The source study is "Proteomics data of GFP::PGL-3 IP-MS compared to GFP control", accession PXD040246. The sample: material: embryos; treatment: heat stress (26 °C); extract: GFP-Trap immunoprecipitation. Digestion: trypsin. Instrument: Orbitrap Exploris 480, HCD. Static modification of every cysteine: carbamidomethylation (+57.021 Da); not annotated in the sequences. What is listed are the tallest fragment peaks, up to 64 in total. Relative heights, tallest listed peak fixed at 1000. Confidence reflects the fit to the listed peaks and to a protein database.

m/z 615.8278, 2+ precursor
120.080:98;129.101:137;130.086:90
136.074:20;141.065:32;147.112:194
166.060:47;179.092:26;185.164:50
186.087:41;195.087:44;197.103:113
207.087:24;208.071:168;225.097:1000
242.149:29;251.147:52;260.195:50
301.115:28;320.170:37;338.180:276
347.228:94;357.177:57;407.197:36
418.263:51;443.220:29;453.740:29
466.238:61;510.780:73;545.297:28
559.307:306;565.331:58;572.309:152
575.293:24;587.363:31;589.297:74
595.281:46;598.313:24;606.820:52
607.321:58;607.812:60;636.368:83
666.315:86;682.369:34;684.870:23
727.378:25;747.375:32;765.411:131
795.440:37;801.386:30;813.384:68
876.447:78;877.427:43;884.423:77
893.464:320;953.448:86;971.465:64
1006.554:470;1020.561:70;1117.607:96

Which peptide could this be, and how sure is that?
{"SHLQEAFASIK": "high"}

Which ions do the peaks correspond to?
120.080 (Imm-F), 129.101 (y1-18), 130.086 (y1-17), 147.112 (y1), 197.103 (a2), 207.087 (b2-18), 225.097 (b2), 242.149 (int(LQ)), 251.147 (int(HL)), 260.195 (y2), 320.170 (b3-18), 338.180 (b3), 347.228 (y3), 407.197 (b7^2), 418.263 (y4), 466.238 (b4), 565.331 (y5), 572.309 (y10^2), 595.281 (b5), 606.820 (parent-18^2), 607.321 (parent-18^2 M+1), 636.368 (y6), 666.315 (b6), 765.411 (y7), 813.384 (b7), 876.447 (y8-17), 884.423 (b8), 893.464 (y8), 953.448 (b9-18), 1006.554 (y9)

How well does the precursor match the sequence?
The m/z calculates to 615.8275, so the error is +0.5 ppm.

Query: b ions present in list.
b2, b3, b4, b5, b6, b7 and b8.

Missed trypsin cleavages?
None were missed.

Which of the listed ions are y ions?
y1, y2, y3, y4, y5, y6, y7, y8, y9 and y10.